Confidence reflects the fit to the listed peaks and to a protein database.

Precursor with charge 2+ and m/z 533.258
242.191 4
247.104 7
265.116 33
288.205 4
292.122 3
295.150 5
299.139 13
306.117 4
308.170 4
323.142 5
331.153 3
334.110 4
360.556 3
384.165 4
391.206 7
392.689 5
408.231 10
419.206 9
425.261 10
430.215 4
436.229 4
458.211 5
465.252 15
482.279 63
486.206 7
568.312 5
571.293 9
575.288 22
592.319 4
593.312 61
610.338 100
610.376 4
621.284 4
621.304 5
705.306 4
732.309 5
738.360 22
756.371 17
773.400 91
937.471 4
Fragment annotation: y2 at 288.205, y3 at 425.261, y4 at 482.279, y5 at 610.338, y6 at 773.400, y3-NH3 at 408.231, y4-NH3 at 465.252, y5-NH3 at 593.312, y6-NH3 at 756.371, a2 at 265.116, int(GHL) at 308.170, int(QGH) at 323.142, int(QGHL) at 436.229, int(YQGH) at 486.206
Peptide: EYYQGHLR
Posterior probability: 0.99
Theoretical neutral mass: 1064.5039 Da | Explained intensity: 72% | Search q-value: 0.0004 | Precursor neutral mass: 1064.501 Da

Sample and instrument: Protein digestion was performed with trypsin. The instrument was timsTOF Pro.